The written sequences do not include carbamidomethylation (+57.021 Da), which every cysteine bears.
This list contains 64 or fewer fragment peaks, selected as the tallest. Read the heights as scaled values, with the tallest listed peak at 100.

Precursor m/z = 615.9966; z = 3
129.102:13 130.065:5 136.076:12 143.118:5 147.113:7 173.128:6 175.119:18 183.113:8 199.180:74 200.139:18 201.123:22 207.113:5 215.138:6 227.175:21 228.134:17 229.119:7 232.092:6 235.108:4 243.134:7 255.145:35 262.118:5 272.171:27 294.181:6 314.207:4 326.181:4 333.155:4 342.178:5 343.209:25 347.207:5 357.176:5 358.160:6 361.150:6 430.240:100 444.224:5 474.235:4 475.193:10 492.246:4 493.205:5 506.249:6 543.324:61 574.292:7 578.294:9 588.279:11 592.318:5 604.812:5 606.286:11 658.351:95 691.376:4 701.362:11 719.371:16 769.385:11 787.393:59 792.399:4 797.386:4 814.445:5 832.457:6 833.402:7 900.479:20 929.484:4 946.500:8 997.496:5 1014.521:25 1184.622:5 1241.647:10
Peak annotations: y4 = 430.240; y6 = 658.351; a2 = 199.180; y5 = 543.324; y7 = 787.393; y2-NH3 = 255.145; y2 = 272.171; y3 = 343.209; y9 = 1014.521; internal IS = 201.123; b2 = 227.175; y8 = 900.479; internal IN-CO = 200.139; y1 = 175.119; internal IN = 228.134; b8 = 719.371; y7-H2O = 769.385; b8-H2O = 701.362; y12 = 1241.647; b10 = 946.500; internal IS-H2O = 183.113; internal LE = 243.134; internal DI = 229.119; internal LE-CO = 215.138; internal SGS = 232.092; internal LED = 358.160; b9 = 832.457; internal IS-CO = 173.128; y4-NH3^2 = 207.113; y11 = 1184.622; y9-NH3 = 997.496; b9-H2O = 814.445; internal NLE = 357.176; internal GGIN = 342.178; internal FGG = 262.118; b3 = 314.207; y3-NH3 = 326.181; internal SF = 235.108; a8 = 691.376
Rank 1: LISGSFGGINLEDISAPR 95%; LLSGSFGGINLEDISAPR 5%
Calculated mass: 1844.9632 Da
Share of listed intensity explained: 83%
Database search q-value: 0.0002
Precursor neutral mass: 1844.968 Da
Stretches of unproven order: G4-F6

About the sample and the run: Proteolysis: trypsin. Instrument used: Q Exactive. Fragmentation used: HCD.